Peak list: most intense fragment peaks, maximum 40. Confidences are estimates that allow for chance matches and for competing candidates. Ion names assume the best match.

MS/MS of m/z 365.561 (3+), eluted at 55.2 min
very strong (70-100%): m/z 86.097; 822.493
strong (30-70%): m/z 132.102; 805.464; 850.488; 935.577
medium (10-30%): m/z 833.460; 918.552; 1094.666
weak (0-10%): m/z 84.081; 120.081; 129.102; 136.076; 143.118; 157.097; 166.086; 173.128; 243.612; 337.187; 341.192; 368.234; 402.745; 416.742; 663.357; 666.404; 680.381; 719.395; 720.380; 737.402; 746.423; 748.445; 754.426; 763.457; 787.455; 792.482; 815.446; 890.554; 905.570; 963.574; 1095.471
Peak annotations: 84.08 (imm K-NH3), 86.10 (imm L/I), 132.10 (y1), 157.10 (a2), 341.19 (b3), 416.74 (b8-H2O 2+), 663.36 (b6-NH3), 680.38 (b6), 719.40 (b7-H2O), 720.38 (b7-NH3), 737.40 (b7), 822.49 (a8), 833.46 (b8-NH3), 850.49 (b8), 935.58 (a9), 963.57 (b9), 1094.67 (precursor)
Matches:
#1 SPRKPNGIIL [0.99]
Modified residues: none
Elemental formula: C49H87N15O13
Calculated mass: 1093.6608 Da
Matched intensity: 74%
Bonds covered: 5 of 9
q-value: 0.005
Protein: Usherin (USH2A, O75445)
Protein positions: 3132-3141
Taxon: Homo sapiens
Precursor neutral mass: 1093.661 Da
Stretches of unproven order: S1-R3, K4-N6

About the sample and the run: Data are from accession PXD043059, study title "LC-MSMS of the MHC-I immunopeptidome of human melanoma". The sample analysed here came from Homo sapiens. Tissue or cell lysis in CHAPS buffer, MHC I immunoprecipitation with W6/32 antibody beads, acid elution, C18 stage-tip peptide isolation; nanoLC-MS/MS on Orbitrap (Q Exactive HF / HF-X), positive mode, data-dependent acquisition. Conditions of this sample: extract: MHC class I immunoprecipitated peptides. No enzymatic digestion preceded the measurement of these peptides.